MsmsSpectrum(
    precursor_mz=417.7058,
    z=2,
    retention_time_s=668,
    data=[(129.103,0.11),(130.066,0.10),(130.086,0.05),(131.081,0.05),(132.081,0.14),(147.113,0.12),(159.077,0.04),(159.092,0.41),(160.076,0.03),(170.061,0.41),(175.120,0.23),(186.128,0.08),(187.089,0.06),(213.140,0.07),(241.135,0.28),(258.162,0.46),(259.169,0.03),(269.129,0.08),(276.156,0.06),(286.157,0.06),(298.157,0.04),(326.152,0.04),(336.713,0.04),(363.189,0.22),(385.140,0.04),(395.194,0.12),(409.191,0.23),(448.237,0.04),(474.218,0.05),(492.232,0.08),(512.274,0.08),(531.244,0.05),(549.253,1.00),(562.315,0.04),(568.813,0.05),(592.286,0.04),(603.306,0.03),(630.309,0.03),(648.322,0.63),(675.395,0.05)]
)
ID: WVGESEK
Est. probability: 0.99
Modified residues: none; Formula: C37H55N9O13; Error: +6.1 ppm; Cleavages seen: 6 of 6; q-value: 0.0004; Protein: CDC48 cell division cycle protein family member (MMP0176, Q6M0U2); Observed mass: 833.397 Da; Order not fixed by the main ion series: none
Annotation: {"129.103": "y1-H2O", "130.086": "y1-NH3", "147.113": "y1", "159.092": "immonium W", "258.162": "a2", "276.156": "y2", "286.157": "b2", "363.189": "y3", "409.191": "precursor-NH3²⁺", "474.218": "y4-H2O", "492.232": "y4", "531.244": "y5-H2O", "549.253": "y5", "630.309": "y6-H2O", "648.322": "y6"}

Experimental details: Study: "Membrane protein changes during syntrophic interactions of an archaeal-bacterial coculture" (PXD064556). Species listed for the study: Nitratidesulfovibrio vulgaris str. Hildenborough and Methanococcus maripaludis S2. Recorded for this sample: material: whole cells; medium: CCMA medium, anaerobic, 37 °C; time: stationary phase. The digesting enzyme was trypsin. Data were collected with HCD fragmentation on Orbitrap Exploris 480.